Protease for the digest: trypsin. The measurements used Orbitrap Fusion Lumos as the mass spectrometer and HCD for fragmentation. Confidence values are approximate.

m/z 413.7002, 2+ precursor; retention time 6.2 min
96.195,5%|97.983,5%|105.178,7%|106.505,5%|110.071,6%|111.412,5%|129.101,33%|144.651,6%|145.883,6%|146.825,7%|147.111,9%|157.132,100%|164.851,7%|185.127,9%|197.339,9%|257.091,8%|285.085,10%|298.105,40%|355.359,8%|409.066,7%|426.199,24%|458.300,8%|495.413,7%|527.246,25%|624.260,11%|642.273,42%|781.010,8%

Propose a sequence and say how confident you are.
AIDTKC[Trioxidation]K - fairly high

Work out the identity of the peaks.
157.132 is a2, 642.273 is y5, 298.105 is y2, 129.101 is y1-H2O, 527.246 is y4, 426.199 is y3, 624.260 is y5-H2O, 185.127 is b2, 147.111 is y1

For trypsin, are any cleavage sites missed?
Total missed: 1 (after K5).

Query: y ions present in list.
y1, y2, y3, y4 and y5.

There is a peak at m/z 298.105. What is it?
It is y2 at m/z 298.105: the last 2 residues (CK), charge 1+.